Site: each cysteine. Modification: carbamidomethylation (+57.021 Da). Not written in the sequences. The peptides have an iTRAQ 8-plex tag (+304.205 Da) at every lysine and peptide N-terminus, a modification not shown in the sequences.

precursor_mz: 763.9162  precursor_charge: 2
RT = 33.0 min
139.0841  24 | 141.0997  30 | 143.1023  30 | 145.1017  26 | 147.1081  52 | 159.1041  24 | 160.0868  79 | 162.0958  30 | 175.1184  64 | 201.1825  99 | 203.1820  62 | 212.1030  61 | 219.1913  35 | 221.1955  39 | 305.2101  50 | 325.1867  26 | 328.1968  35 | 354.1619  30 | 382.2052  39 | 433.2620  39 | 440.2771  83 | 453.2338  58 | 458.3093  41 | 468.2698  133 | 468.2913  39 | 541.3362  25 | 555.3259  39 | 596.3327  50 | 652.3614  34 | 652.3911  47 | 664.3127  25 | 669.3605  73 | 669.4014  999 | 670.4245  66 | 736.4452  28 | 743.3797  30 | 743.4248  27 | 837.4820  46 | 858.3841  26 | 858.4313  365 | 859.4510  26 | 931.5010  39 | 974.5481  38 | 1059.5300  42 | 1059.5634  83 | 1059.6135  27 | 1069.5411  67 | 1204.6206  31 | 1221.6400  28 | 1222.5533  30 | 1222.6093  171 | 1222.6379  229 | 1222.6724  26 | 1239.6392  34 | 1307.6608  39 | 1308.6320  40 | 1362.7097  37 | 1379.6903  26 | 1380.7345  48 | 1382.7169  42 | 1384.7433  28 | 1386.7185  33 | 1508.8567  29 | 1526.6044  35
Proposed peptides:
- YQFDPNLGIR 99%
Chemical formula: C63[13C]7H107N18[15N]O19; Calculated monoisotopic mass: 1525.8196 Da; Precursor error: -1.1 ppm; Protein match: Proteasome adapter and scaffold protein ECM29 (Ecpas, Q6PDI5); Protein positions: 1125-1134; Precursor neutral mass: 1525.818 Da
Matched peaks: 175.12 y1, 212.10 int PN, 325.19 int PNL, 328.20 y3-17, 440.28 a1, 458.31 y4, 468.27 b1, 555.33 y5-17, 596.33 b2, 669.40 y6, 858.43 b4, 931.50 y8, 1059.56 y9, 1069.54 b6, 1221.64 b8-18, 1222.61 b8-17, 1239.64 b8

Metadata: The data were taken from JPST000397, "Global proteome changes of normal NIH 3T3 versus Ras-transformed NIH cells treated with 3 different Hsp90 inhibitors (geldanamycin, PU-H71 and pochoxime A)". The biological source of the sample is Mus musculus. Sample details: material: cultured fibroblast cells; time: 24 h treatment; medium: DMEM with 10% fetal bovine serum; mixed in run: normal NIH-3T3 and Ras-transformed NIH-3T3 cells treated with vehicle (DMSO), geldanamycin, PU-H71 or pochoxime A. Proteolysis: trypsin. The experiment used TripleTOF 5600 as its mass spectrometer.